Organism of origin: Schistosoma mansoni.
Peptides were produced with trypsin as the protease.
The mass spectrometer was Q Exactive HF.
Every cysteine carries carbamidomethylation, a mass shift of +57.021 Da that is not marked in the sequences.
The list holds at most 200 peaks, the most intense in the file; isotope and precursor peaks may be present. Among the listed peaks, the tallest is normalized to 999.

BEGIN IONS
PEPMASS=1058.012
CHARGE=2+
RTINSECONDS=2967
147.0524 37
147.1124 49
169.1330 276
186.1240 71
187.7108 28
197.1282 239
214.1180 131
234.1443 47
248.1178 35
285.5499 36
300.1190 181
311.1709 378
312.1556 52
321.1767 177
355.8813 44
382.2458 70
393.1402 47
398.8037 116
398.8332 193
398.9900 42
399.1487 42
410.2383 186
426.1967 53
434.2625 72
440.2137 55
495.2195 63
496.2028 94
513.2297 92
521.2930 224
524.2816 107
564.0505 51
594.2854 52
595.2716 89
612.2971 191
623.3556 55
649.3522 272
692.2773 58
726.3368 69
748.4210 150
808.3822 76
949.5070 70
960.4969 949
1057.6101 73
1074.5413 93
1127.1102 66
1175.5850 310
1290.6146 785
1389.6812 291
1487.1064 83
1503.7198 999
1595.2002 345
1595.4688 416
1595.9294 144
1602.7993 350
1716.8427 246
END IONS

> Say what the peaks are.
y1+ at 147.1124, internal PV-CO at 169.1330, internal VN-CO at 186.1240, internal PV at 197.1282, internal VN at 214.1180, y2+ at 234.1443, b3+ at 300.1190, internal PVN at 311.1709, internal DPV at 312.1556, y3+ at 321.1767, internal PVNV at 410.2383, internal DPVN at 426.1967, y4+ at 434.2625, internal PDVQ at 440.2137, b5-H2O+ at 495.2195, b5-NH3+ at 496.2028, b5+ at 513.2297, y5+ at 521.2930, internal PVNVN at 524.2816, b6-H2O+ at 594.2854, b6-NH3+ at 595.2716, b6+ at 612.2971, y6+ at 649.3522, b7+ at 726.3368, y7+ at 748.4210, b8-NH3+ at 808.3822, y9+ at 960.4969, y10+ at 1074.5413, y11+ at 1175.5850, y12+ at 1290.6146, y13+ at 1389.6812, y14+ at 1503.7198, y15+ at 1602.7993, y16+ at 1716.8427

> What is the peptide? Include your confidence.
SDPVNVNVDTNPDVQSLSSK (0.99)